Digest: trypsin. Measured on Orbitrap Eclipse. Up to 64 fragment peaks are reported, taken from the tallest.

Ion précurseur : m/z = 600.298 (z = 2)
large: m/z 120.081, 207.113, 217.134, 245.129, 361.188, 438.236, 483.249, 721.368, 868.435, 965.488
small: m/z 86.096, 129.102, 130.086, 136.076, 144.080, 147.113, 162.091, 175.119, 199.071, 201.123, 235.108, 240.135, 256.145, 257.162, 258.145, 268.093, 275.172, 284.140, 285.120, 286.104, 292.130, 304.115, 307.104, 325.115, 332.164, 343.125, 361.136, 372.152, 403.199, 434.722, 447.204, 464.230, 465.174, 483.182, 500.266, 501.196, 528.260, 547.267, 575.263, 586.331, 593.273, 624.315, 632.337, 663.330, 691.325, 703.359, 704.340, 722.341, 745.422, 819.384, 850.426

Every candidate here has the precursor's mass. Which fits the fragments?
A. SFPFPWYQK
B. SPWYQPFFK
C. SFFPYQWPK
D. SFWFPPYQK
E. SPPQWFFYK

Candidate A, SFPFPWYQK.

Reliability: secure
Ion assignments: {"Imm-F": 120.08, "y1-H2O": 129.10, "y1-NH3": 130.09, "Imm-Y": 136.08, "y1": 147.11, "a2": 207.11, "int. FP-CO": 217.13, "b2": 235.11, "int. FP": 245.13, "int. PW-CO": 256.15, "y2-H2O": 257.16, "y2-NH3": 258.15, "y2": 275.17, "int. PW": 284.14, "int. YQ": 292.13, "b3": 332.16, "y5^2": 361.19, "y6^2": 434.72, "y3": 438.24, "int. PWY": 447.20, "y7^2": 483.25, "int. PFPW": 528.26, "int. PWYQ": 575.26, "y4": 624.32, "int. PFPWY": 691.33, "y5-NH3": 704.34, "y5": 721.37, "int. PFPWYQ": 819.38, "y6": 868.44, "y7": 965.49}